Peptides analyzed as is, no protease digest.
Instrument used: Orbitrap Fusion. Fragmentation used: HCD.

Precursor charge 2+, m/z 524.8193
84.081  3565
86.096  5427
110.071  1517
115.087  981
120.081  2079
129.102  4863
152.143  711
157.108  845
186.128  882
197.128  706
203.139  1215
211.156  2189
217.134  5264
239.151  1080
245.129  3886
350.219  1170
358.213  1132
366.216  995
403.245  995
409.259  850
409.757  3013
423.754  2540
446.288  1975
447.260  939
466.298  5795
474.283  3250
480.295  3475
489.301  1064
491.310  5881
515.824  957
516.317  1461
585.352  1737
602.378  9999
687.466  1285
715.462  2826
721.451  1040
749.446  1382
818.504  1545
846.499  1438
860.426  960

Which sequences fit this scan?
RVFAKPFLA, firm

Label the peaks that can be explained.
* 84.081 = imm. K-NH3
* 86.096 = imm. L/I
* 120.081 = imm. F
* 203.139 = y2
* 239.151 = b2-NH3
* 350.219 = b6^2+
* 358.213 = int(PFL)
* 403.245 = b3
* 423.754 = b7^2+
* 446.288 = a4
* 447.260 = y4
* 474.283 = b4
* 480.295 = b8^2+
* 585.352 = b5-NH3
* 602.378 = b5
* 818.504 = a7
* 846.499 = b7

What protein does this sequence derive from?
DDB1- and CUL4-associated factor 13 (DCAF13, Q9NV06), residues 52 to 60.

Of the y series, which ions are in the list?
y2 and y4.